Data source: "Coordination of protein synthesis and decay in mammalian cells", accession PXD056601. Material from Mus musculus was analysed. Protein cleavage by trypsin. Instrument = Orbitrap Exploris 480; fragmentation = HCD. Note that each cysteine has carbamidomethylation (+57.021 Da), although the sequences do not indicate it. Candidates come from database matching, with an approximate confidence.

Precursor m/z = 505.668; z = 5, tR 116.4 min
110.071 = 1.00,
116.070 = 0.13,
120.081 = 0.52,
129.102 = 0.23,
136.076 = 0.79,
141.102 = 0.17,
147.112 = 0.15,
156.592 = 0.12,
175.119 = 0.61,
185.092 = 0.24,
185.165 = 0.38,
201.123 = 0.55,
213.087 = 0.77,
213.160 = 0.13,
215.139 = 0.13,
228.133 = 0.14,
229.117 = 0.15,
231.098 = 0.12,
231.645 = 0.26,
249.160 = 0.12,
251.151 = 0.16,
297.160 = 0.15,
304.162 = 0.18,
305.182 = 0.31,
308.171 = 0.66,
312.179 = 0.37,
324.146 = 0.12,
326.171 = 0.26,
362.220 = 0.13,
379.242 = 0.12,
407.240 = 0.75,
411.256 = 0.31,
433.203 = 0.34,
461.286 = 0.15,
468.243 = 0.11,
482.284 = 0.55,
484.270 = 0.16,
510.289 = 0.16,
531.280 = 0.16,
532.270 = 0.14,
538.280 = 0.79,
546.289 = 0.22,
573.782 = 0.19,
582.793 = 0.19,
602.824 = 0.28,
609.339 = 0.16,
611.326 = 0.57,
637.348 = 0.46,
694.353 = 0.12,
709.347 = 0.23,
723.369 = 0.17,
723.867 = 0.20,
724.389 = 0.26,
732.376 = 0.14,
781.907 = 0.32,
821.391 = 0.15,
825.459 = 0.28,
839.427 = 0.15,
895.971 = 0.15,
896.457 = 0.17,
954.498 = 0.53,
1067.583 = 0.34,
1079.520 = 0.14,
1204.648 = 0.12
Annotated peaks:
- imm. H, 110.071
- y2++, 156.592
- y1+, 175.119
- internal PD-CO, 185.092
- internal IV-CO, 185.165
- internal DI-CO, 201.123
- internal PD, 213.087
- internal IV, 213.160
- internal TL, 215.139
- internal VQ, 228.133
- internal DI, 229.117
- internal ET, 231.098
- internal LH, 251.151
- y5-H2O++, 297.160
- b3+, 308.171
- y2+, 312.179
- internal PDI, 326.171
- a4+, 379.242
- b4+, 407.240
- y4+, 482.284
- a5+, 510.289
- b5+, 538.280
- y10++, 602.824
- y5+, 611.326
- b6+, 637.348
- y12-H2O++, 723.369
- y12-NH3++, 723.867
- y12++, 732.376
- y13++, 781.907
- y7+, 825.459
- y15++, 895.971
- y8+, 954.498
- y9+, 1067.583
- y10+, 1204.648
Interpretation: GLHVMVPDIVQMHIETLEAVHR (almost certain)
Calculated monoisotopic mass: 2523.3090 Da
Explained intensity: 65%
Bond coverage: 15 of 21
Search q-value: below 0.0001
Protein match: Myotubularin-related protein 5 (Sbf1, Q6ZPE2)
Protein positions: 850-871
Residues whose order the peaks leave open: G1-H3, D8-I9, Q11-M12, T16-L17, A19-V20